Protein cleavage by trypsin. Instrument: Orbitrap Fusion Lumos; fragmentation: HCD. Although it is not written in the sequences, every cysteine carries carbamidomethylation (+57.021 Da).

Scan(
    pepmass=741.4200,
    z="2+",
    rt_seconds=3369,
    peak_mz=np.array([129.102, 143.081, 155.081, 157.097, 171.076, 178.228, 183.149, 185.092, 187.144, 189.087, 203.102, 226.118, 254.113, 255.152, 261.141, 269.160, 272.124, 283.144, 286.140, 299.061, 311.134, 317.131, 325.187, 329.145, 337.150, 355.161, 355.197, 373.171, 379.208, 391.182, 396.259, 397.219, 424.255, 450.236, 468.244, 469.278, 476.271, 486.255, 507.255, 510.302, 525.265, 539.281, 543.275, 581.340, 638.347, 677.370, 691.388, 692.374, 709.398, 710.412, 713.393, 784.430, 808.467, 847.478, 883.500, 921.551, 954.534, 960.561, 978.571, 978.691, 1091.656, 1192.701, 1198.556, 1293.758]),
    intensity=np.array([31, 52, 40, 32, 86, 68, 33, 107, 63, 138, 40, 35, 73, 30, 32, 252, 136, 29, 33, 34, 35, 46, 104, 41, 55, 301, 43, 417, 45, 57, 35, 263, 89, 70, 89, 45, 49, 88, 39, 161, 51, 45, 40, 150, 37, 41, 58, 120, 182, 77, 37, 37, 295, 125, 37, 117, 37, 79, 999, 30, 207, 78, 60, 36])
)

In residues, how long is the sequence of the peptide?
It contains 15 residues.

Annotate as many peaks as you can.
- 171.076: b(2)-18
- 185.092: int TT-18
- 189.087: b(2)
- 203.102: int TT
- 269.160: y(2)
- 272.124: b(3)-18
- 373.171: b(4)-18
- 379.208: y(4)-18
- 391.182: b(4)
- 397.219: y(4)
- 486.255: b(5)-18
- 510.302: y(5)
- 543.275: b(6)-18
- 581.340: y(6)
- 692.374: y(7)-17
- 709.398: y(7)
- 808.467: y(8)
- 921.551: y(9)
- 978.571: y(10)
- 1091.656: y(11)
- 1192.701: y(12)
- 1293.758: y(13)

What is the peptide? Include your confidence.
STTTIGLVQALGAHL [secure]

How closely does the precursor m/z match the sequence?
Referenced to the computed m/z of 741.4197, the error is +0.3 ppm.

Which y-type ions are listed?
y2, y4, y5, y6, y7, y8, y9, y10, y11, y12 and y13.